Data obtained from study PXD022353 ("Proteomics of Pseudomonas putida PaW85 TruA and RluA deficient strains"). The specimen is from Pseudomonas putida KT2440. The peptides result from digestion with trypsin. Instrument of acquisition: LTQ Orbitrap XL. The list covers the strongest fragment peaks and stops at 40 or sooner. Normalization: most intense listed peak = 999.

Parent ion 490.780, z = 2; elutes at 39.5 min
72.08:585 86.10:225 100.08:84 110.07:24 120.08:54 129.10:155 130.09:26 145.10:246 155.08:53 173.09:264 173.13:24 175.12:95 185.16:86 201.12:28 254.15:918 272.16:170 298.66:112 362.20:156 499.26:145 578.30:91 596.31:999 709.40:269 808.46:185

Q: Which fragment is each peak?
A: 72.08 = Imm-V, 86.10 = Imm-L/I, 110.07 = Imm-H, 129.10 = y(1)-H2O, 130.09 = y(1)-NH3, 145.10 = a(2), 155.08 = b(2)-H2O, 173.09 = b(2), 173.13 = TV-CO internal, 201.12 = TV internal, 254.15 = b(3)-H2O, 272.16 = b(3), 298.66 = y(6) 2+, 362.20 = y(4), 499.26 = y(5), 578.30 = y(6)-H2O, 596.31 = y(6), 709.40 = y(7), 808.46 = y(8)

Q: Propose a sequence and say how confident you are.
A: ATVLPHGTGK
Estimated probability: 99%

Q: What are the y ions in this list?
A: y4, y5, y6, y7 and y8.

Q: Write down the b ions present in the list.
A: b2 and b3.

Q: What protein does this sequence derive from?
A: Large ribosomal subunit protein uL1 (rplA, Q88QP4), residues 62 to 71.

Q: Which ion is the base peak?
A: m/z 596.31 = y(6); the last 6 residues (PHGTGK), charge 1+.